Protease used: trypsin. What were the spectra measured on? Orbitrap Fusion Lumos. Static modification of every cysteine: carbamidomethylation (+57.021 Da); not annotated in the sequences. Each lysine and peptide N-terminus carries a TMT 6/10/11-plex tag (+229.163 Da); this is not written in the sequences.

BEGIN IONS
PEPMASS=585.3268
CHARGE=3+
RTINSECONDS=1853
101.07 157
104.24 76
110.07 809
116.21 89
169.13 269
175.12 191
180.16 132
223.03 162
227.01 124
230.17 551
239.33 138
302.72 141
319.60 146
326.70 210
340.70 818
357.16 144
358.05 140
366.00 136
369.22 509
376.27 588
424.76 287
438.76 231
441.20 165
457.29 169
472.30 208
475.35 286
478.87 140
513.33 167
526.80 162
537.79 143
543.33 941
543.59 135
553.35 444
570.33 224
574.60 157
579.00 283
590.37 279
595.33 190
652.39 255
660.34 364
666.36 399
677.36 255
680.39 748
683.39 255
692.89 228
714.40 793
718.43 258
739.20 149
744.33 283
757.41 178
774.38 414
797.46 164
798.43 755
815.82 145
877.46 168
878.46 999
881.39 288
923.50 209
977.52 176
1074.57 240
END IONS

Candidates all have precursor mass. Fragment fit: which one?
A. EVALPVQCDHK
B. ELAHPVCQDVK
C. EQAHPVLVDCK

ELAHPVCQDVK, candidate B.

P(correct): 99%
Explained peaks: 376.27 = y1, 475.35 = y2, 590.37 = y3, 718.43 = y4, 878.46 = y5, 977.52 = y6, 1074.57 = y7, 537.79 = y7++, 472.30 = b2, 543.33 = b3, 680.39 = b4, 340.70 = b4++, 438.76 = b6++, 652.39 = a4, 357.16 = int PVC, 101.07 = immonium Q, 110.07 = immonium H, 230.17 = tag ion